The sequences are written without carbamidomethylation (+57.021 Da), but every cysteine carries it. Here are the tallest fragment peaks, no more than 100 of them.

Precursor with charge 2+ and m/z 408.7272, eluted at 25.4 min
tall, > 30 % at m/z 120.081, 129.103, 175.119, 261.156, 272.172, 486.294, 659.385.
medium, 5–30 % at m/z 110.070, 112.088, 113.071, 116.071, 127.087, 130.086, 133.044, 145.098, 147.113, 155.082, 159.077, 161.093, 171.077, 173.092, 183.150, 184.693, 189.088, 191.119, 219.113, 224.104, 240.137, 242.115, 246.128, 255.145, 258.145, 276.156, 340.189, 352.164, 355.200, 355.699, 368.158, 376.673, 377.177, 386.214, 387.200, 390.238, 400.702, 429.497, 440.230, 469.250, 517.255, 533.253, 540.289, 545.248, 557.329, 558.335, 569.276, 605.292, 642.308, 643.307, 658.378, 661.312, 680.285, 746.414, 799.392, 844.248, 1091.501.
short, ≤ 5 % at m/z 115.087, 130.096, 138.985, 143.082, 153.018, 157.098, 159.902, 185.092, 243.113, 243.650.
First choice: ASTAPLEK (confidence 99%)
Modified residues: none; Elemental formula: C35H61N9O13; Monoisotopic mass: 815.4389 Da; Error: +1.2 ppm; Share of listed intensity explained: 27%; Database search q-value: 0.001; Source protein: GH14048p (anon-WO0140519.212, Q9VE97); Protein positions: 97-104; Taxon: Drosophila melanogaster
Assignments: 147.113 y(1), 276.156 y(2), 486.294 y(4), 243.650 y(4)²⁺, 557.329 y(5), 658.378 y(6), 159.077 b(2), 129.103 y(1)-H2O, 130.086 y(1)-NH3, 258.145 y(2)-H2O, 242.115 b(3)-H2O, 340.189 internal PLE

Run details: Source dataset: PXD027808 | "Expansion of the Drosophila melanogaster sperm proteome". Species: Drosophila melanogaster. Experimental condition: strain: w1118; material: sperm from seminal vesicles; time: 7 days old; medium: cornmeal medium. Cleavage enzyme: trypsin. Spectrometer: Q Exactive.